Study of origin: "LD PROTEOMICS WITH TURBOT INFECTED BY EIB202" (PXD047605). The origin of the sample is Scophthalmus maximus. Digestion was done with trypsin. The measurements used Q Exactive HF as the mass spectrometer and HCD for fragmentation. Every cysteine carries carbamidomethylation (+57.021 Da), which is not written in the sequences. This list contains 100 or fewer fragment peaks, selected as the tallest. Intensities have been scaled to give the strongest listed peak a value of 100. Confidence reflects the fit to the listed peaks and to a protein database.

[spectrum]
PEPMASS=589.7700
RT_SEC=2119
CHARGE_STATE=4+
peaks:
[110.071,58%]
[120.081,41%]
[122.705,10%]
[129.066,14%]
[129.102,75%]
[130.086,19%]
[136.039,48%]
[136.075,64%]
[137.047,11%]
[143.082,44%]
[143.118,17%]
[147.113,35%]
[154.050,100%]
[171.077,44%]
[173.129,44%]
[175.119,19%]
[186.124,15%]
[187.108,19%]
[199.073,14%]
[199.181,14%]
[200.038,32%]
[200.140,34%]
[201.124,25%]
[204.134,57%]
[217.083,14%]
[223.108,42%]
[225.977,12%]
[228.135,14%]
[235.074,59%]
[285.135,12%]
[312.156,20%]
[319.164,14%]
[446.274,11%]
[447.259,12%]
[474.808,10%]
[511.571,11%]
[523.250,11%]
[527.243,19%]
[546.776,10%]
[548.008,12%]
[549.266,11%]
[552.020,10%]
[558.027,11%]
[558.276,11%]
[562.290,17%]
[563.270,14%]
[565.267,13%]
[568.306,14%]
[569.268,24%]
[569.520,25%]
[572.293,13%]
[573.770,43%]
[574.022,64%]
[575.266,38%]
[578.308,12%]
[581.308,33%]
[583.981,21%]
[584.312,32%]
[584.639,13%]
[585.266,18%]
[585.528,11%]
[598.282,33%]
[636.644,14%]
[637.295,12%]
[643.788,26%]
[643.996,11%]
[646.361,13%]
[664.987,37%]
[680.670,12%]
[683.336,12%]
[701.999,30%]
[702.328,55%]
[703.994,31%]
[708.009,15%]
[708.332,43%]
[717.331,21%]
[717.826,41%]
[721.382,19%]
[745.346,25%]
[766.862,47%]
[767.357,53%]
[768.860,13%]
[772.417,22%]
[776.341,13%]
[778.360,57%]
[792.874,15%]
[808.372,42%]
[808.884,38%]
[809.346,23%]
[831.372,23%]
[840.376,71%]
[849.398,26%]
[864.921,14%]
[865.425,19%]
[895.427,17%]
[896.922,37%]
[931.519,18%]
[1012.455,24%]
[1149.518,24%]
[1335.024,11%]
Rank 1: SM[Oxidation]ESLIM[Oxidation]VFHHYASEDKDGK (prob. 0.99)
Mods: oxidation on M2 and oxidation on M7
Theoretical neutral mass: 2355.0511 Da
Precursor mass error: -0.1 ppm
Neutral mass: 2355.051 Da
Order not shown by the fragments: S1-M2, S4-L5, S14-E15
Fragment annotation: 129.102 -> y1-H2O, 840.376 -> y14(2+), 136.075 -> imm. Y, 574.022 -> precursor-CH4SO(4+) 13C, 235.074 -> b2, 110.071 -> imm. H, 204.134 -> y2, 778.360 -> y7, 766.862 -> y13(2+), 171.077 -> b2-CH4SO, 708.332 -> y12-H2O(2+), 573.770 -> precursor-CH4SO(4+), 120.081 -> imm. F, 575.266 -> y10(2+), 664.987 -> y17(3+), 896.922 -> y15(2+), 147.113 -> y1, 598.282 -> y15(3+), 849.398 -> y8, 643.788 -> y11(2+), 745.346 -> b12-H2O(2+), 1012.455 -> y9, 1149.518 -> y10, 831.372 -> y8-H2O, 717.331 -> y12(2+), 865.425 -> y15-CH4SO(2+) 13C, 130.086 -> y1-NH3, 187.108 -> y2-NH3, 585.266 -> precursor-H2O(4+), 562.290 -> y5, 708.009 -> y18(3+), 186.124 -> y2-H2O, 864.921 -> y15-CH4SO(2+), 319.164 -> y3, 447.259 -> y4, 511.571 -> y13(3+)